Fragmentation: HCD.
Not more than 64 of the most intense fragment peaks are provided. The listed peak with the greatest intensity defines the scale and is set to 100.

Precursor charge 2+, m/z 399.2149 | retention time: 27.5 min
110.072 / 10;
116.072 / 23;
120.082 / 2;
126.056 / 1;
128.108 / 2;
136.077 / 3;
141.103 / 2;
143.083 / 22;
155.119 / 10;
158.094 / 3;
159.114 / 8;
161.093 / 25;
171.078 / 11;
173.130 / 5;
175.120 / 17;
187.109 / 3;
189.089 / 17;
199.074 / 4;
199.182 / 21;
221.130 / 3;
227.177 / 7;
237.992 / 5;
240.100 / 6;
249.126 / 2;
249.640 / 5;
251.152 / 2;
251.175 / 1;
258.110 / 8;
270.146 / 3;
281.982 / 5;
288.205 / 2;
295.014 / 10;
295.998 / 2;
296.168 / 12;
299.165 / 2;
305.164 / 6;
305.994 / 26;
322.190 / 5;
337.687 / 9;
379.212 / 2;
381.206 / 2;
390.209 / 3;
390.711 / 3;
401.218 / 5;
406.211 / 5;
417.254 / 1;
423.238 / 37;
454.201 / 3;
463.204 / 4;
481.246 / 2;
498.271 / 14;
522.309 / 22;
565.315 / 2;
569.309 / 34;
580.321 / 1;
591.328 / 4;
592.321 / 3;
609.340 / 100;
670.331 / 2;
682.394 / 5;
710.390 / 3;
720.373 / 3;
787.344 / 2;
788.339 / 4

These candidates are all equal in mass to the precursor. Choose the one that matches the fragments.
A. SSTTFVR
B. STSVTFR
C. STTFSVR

Select B (STSVTFR).

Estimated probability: 99%
Interpreted peaks: 120.082 imm. F; 158.094 y1-NH3; 159.114 int SV-CO; 161.093 a2; 171.078 b2-H2O; 175.120 y1; 187.109 int SV; 189.089 b2; 221.130 int TF-CO; 249.126 int TF; 258.110 b3-H2O; 296.168 y5-H2O++; 305.164 y2-NH3; 322.190 y2; 390.209 precursor-H2O++; 406.211 y3-NH3; 423.238 y3; 522.309 y4; 591.328 y5-H2O; 609.340 y5; 710.390 y6